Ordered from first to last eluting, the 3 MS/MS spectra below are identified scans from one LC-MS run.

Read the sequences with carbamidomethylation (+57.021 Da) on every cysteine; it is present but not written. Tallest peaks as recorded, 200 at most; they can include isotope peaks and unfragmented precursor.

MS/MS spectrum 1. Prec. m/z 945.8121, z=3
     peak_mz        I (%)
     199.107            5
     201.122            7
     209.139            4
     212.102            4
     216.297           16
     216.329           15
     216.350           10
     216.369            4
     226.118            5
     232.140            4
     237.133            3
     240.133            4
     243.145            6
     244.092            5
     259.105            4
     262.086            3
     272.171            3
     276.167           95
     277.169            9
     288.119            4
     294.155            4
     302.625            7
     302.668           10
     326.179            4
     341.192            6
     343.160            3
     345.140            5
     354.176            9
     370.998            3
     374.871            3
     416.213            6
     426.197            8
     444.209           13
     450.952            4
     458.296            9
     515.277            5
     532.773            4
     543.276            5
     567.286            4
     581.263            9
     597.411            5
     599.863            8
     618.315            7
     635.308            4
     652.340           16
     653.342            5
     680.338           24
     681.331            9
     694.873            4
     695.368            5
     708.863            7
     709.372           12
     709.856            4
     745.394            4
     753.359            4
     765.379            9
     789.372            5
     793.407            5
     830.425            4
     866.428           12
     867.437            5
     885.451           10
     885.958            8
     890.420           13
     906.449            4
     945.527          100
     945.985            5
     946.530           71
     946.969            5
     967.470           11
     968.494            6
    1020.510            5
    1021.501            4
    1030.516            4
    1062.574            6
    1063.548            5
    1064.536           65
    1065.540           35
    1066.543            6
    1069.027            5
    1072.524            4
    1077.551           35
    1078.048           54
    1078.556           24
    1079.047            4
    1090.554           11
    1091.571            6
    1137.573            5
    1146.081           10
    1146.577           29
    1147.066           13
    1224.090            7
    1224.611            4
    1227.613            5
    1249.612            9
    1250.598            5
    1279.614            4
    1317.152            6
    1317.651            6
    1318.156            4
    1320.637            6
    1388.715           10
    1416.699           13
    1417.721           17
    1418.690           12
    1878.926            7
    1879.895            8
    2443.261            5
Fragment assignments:
  276.167 y2
  618.315 y5
  765.379 y6
  866.428 y7
  967.470 y8
  1064.536 y9
  532.773 y9^2
  1249.612 y11
  1320.637 y12
  1417.721 y13
  1077.551 y20^2
  1146.081 y21^2
  1317.152 y25^2
  201.122 b2
  444.209 b5
  543.276 b6
  680.338 b7
  1020.510 b10
  1416.699 b14
  708.863 b14^2
  885.451 b18^2
  2443.261 b24
  1279.614 b25^2
  1069.027 y20-NH3^2
  1137.573 y21-NH3^2
  240.133 b3-H2O
  426.197 b5-H2O
  416.213 a5
  515.277 a6
  652.340 a7
  1388.715 a14
  199.107 int. PT
  209.139 int. VH-CO
  226.118 int. QP
  237.133 int. VH
  244.092 int. GEG
  288.119 int. TGE
  294.155 int. GVH
  341.192 int. PSR
  343.160 int. QVD
  345.140 int. TGEG
  354.176 int. PAGQ
  567.286 int. PSRPE
  277.169 y2 13C
  653.342 a7 13C
  867.437 y7 13C
  885.958 b18^2 13C
  1065.540 y9 13C
  1066.543 y9 13C2
  1078.048 y20^2 13C
  1078.556 y20^2 13C2
  1146.577 y21^2 13C
  1317.651 y25^2 13C
  1318.156 y25^2 13C2
Best hit: VTGEGVHPSRPEGLPAGQPTTFQVDTR selected as M+2
Confidence in the match: 98%
Explained intensity: 58%

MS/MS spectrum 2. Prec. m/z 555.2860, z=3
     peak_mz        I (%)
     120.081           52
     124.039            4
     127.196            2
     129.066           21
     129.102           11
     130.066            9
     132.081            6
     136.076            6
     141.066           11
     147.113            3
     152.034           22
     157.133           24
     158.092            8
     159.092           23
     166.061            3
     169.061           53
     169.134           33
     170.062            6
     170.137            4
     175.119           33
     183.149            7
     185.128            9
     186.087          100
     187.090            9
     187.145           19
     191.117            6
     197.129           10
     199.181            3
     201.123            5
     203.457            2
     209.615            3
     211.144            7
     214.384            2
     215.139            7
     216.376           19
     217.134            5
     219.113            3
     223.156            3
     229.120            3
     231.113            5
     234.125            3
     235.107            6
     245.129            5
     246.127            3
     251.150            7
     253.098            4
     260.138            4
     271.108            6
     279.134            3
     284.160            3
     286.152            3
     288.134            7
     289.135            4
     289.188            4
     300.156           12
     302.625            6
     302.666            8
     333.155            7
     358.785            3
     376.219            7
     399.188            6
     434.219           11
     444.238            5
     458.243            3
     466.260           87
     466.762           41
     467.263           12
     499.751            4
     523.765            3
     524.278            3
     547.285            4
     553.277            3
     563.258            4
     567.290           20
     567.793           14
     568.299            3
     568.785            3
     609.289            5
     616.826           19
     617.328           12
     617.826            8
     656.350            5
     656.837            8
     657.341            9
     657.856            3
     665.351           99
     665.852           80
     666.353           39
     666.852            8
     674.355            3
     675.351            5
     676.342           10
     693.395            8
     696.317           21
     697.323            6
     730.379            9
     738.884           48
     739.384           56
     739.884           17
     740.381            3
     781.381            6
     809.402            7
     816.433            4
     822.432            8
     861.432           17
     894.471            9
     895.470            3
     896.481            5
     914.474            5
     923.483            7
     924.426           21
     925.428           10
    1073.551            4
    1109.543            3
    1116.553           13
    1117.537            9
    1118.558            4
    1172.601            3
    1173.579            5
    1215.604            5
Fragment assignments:
  175.119 y1
  434.219 y3
  563.258 y4
  676.342 y5
  466.260 y7^2
  567.290 y9^2
  616.826 y10^2
  665.351 y11^2
  738.884 y12^2
  186.087 b2
  333.155 b3
  286.152 y2-NH3
  1116.553 y9-NH3
  1215.604 y10-NH3
  656.350 y11-H2O^2
  656.837 y11-NH3^2
  730.379 y12-NH3^2
  169.061 b2-NH3
  158.092 a2
  169.134 int. PV-CO
  197.129 int. PV
  217.134 int. FP-CO
  245.129 int. FP
  284.160 int. PVS
  399.188 int. PVSD
  120.081 imm F
  170.062 b2-NH3 13C
  170.137 int. PV-CO 13C
  187.090 b2 13C
  466.762 y7^2 13C
  467.263 y7^2 13C2
  567.793 y9^2 13C
  568.299 y9^2 13C2
  617.328 y10^2 13C
  617.826 y10^2 13C2
  657.341 y11-NH3^2 13C
  665.852 y11^2 13C
  666.353 y11^2 13C2
  666.852 y11^2 13C3
  739.384 y12^2 13C
  739.884 y12^2 13C2
  740.381 y12^2 13C3
Best hit: GQFPVSDVRLEMQR selected as M+2
Confidence in the match: 99%
Explained intensity: 64%

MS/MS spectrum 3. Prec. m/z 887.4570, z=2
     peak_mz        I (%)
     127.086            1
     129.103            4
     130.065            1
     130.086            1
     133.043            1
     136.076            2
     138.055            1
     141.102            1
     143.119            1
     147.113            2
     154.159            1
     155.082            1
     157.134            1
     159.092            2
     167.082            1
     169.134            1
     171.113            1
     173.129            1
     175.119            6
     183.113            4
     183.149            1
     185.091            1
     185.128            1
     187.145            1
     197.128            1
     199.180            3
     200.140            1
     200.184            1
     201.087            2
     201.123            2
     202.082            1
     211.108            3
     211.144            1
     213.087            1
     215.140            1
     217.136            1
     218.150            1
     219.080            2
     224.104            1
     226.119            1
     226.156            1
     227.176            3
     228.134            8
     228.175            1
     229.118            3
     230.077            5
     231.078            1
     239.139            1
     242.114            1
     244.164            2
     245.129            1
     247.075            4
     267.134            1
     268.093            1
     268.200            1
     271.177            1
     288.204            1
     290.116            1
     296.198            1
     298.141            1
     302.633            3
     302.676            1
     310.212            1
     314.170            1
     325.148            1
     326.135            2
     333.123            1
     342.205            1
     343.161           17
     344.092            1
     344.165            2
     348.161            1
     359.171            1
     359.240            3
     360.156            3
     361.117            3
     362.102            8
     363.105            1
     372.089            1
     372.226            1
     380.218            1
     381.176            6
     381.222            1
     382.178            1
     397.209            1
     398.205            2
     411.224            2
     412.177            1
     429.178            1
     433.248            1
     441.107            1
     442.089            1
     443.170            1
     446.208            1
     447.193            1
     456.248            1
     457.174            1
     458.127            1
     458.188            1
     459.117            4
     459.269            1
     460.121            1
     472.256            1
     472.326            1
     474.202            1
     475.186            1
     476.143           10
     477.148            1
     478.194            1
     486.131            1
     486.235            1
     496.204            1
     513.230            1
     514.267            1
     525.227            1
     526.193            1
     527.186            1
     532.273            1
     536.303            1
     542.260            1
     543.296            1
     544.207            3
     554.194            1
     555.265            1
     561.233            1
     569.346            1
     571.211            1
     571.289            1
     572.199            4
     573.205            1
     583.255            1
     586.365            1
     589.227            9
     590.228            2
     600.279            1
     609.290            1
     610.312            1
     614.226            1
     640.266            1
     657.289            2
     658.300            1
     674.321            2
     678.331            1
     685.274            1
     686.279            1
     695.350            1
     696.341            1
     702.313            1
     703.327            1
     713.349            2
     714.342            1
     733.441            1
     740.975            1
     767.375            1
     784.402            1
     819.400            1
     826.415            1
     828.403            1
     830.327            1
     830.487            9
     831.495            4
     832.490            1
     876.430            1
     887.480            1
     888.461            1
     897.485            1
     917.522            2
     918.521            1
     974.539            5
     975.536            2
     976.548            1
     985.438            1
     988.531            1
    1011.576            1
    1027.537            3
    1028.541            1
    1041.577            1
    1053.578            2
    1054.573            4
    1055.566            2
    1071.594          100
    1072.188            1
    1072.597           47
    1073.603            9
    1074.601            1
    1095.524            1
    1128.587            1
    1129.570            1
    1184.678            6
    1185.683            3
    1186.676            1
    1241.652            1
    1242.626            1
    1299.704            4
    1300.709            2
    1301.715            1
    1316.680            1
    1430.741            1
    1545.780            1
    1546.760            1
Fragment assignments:
  175.119 y1
  288.204 y2
  359.240 y3
  472.326 y4
  586.365 y5
  733.441 y6
  830.487 y7
  917.522 y8
  459.269 y8^2
  974.539 y9
  1071.594 y10
  536.303 y10^2
  1184.678 y11
  1299.704 y12
  1430.741 y13
  1545.780 y14
  228.134 b2
  343.161 b3
  474.202 b4
  589.227 b5
  702.313 b6
  271.177 y2-NH3
  569.346 y5-NH3
  1053.578 y10-H2O
  1054.573 y10-NH3
  211.108 b2-NH3
  325.148 b3-H2O
  326.135 b3-NH3
  457.174 b4-NH3
  572.199 b5-NH3
  200.140 a2
  446.208 a4
  561.233 a5
  674.321 a6
  127.086 int. PG-CO
  155.082 int. PG
  157.134 int. IA-CO
  167.082 int. SP-H2O
  183.149 int. IP-CO
  185.091 int. SP
  185.128 int. IA
  201.123 int. DI-CO
  202.082 int. ND-CO
  211.144 int. IP
  217.136 int. PF-CO
  219.080 int. DM-CO
  224.104 int. PGS-H2O
  229.118 int. DI
  230.077 int. ND
  242.114 int. PGS
  245.129 int. PF
  247.075 int. DM
  359.171 int. PFN
  361.117 int. NDM
  362.102 int. DMD
  472.256 int. PFNI
  475.186 int. DMDI
  476.143 int. NDMD
  486.235 int. PGSPF
  543.296 int. PFNIA
  600.279 int. PGSPFN
  231.078 int. ND 13C
  344.165 b3 13C
  363.105 int. DMD 13C
  477.148 int. NDMD 13C
  573.205 b5-NH3 13C
  590.228 b5 13C
  831.495 y7 13C
  918.521 y8 13C
  975.536 y9 13C
  1072.597 y10 13C
  1073.603 y10 13C2
  1074.601 y10 13C3
  1185.683 y11 13C
  1186.676 y11 13C2
  1300.709 y12 13C
  1301.715 y12 13C2
Best hit: LNDMDIPGSPFNIAIR selected as M+1
Confidence in the match: 99%
Explained intensity: 71%

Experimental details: Taxonomy: Echinococcus multilocularis. Vesicle tissue lysed in 8 M urea, reduced, alkylated, short SDS-PAGE, lane cut into five slices, in-gel trypsin digestion; nanoLC C18 40-min gradient on Q Exactive, data-dependent top-10 label-free acquisition. Experimental condition: material: metacestode vesicle tissue; method: nanoLC C18, Q Exactive, data-dependent label-free. Protein cleavage by trypsin. Ions fragmented via HCD.